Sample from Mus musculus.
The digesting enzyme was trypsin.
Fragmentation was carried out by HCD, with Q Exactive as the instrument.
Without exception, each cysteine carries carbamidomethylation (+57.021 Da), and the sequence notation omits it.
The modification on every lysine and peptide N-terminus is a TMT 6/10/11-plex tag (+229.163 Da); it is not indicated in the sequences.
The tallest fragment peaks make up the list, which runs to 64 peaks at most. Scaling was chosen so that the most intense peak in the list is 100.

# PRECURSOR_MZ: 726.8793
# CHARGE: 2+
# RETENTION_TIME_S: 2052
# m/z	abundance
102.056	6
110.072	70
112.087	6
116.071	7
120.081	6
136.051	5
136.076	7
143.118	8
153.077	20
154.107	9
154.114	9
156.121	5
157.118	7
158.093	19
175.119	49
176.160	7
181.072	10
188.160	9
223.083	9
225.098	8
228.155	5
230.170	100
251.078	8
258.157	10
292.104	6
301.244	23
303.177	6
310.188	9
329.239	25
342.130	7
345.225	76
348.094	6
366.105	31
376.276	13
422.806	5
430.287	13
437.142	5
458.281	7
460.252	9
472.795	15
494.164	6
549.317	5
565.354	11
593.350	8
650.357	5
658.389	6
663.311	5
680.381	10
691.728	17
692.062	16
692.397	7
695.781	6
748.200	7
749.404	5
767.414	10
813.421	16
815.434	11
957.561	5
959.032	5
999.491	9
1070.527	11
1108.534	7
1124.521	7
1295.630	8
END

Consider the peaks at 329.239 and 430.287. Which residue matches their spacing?
Measured gap 101.048 versus residue mass 101.048: a match to threonine (T).

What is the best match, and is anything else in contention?
VTYSSPEDGIR (high, 99%)

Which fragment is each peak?
imm E at 102.056; imm R-NH3 at 112.087; imm Y at 136.076; y1-NH3 at 158.093; y1 at 175.119; cleaved tag at 230.170; a1 at 301.244; b1 at 329.239; internal-PED at 342.130; y3 at 345.225; b2 at 430.287; y4 at 460.252; a3 at 565.354; b3 at 593.350; b4 at 680.381; b5-H2O at 749.404; b5 at 767.414; b8 at 1108.534; y10 at 1124.521

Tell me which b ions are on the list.
b1, b2, b3, b4, b5 and b8.